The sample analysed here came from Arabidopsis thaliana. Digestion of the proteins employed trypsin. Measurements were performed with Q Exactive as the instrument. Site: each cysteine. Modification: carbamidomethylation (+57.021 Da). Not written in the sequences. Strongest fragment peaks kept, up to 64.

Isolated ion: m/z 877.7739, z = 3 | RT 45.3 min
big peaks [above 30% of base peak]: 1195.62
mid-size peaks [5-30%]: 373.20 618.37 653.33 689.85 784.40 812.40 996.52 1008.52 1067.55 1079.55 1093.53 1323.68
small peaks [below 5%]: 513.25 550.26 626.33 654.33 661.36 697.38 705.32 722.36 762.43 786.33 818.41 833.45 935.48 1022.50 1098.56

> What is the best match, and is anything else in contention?
LFDHIADPVANNAWAYATNFVPGK (confidence 0.99)

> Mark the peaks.
- y6, 661.36
- y7, 762.43
- y8, 833.45
- y9, 996.52
- y10, 1067.55
- b4, 513.25
- b5, 626.33
- b6, 697.38
- b7, 812.40
- b9, 1008.52
- b10, 1079.55
- b12++, 654.33
- b13++, 689.85
- b15++, 818.41
- y7-NH3++, 373.20
- a7, 784.40

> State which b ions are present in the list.
b4, b5, b6, b7, b9, b10, b12, b13 and b15.

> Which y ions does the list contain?
y6, y7, y8, y9 and y10.